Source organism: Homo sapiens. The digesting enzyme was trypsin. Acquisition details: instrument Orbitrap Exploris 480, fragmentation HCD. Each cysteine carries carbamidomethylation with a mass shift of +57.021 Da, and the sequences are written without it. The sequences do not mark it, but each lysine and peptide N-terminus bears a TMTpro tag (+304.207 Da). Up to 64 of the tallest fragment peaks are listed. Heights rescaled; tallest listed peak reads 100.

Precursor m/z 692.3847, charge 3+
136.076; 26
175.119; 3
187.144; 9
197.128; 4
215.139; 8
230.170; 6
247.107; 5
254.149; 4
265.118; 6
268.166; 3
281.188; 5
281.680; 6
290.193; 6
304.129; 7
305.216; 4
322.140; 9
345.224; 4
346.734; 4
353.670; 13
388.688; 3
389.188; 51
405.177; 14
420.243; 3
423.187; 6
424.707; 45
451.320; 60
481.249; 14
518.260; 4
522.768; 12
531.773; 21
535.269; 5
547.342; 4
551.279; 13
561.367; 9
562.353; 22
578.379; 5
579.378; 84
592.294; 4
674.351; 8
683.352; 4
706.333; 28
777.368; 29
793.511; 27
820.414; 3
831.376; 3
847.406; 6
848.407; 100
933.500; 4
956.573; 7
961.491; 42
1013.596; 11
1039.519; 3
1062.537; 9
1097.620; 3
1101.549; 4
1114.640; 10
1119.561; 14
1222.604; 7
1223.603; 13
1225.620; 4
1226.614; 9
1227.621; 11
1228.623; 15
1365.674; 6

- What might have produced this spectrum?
  #1 DDGNAAITGYTIQK: 99%

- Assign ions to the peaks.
  136.08 (Imm-Y), 187.14 (internal-IT-CO), 197.13 (internal-IT-H2O), 215.14 (internal-IT), 247.11 (internal-YT-H2O), 265.12 (internal-YT), 281.68 (y2-NH3++), 290.19 (y2++), 304.13 (internal-TGY-H2O), 305.22 (intact tag), 322.14 (internal-TGY), 346.73 (y3++), 420.24 (b1), 423.19 (internal-TGYT), 451.32 (y1), 535.27 (b2), 561.37 (y2-H2O), 562.35 (y2-NH3), 579.38 (y2), 592.29 (b3), 706.33 (b4), 777.37 (b5), 793.51 (y4), 820.41 (a6), 831.38 (b6-NH3), 848.41 (b6), 933.50 (a7), 956.57 (y5), 961.49 (b7), 1013.60 (y6), 1062.54 (b8), 1097.62 (y7-NH3), 1101.55 (b9-H2O), 1114.64 (y7), 1119.56 (b9)

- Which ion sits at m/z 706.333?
  The peak at m/z 706.333 is assigned to b4, which represents the first 4 residues (DDGN), charge 1+.